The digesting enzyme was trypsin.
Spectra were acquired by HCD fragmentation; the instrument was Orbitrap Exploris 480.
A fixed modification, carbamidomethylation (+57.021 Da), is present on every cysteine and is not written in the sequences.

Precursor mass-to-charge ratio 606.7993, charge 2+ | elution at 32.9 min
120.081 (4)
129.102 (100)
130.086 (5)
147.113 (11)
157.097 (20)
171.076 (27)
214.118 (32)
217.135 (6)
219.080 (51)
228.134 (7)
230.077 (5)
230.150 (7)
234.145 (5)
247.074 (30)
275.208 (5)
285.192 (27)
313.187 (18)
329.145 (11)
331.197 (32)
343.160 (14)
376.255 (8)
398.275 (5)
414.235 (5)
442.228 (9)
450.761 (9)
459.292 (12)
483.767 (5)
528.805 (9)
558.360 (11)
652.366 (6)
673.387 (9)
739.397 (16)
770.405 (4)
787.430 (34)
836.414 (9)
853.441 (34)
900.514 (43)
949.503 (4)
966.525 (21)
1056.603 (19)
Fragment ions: 147.113 is y1 +K, 275.208 is y2 +K, 376.255 is y3 +T, 652.366 is y5 +FE, 739.397 is y6 +S, 853.441 is y7 +N, 966.525 is y8 +L, 483.767 is y8^2, 247.074 is b2 +DM, 129.102 is y1-H2O, 130.086 is y1-NH3, 836.414 is y7-NH3, 949.503 is y8-NH3, 219.080 is a2, 120.081 is immonium F
ID: DMLNSFETKK (99%)
Molecular formula: C52H85N13O18S
Calculated monoisotopic mass: 1211.5856 Da
Mass error: -1.3 ppm
Bond coverage: 7 of 9
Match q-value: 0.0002
Precursor neutral mass: 1211.584 Da
Residues whose order the peaks leave open: D1-M2, F6-E7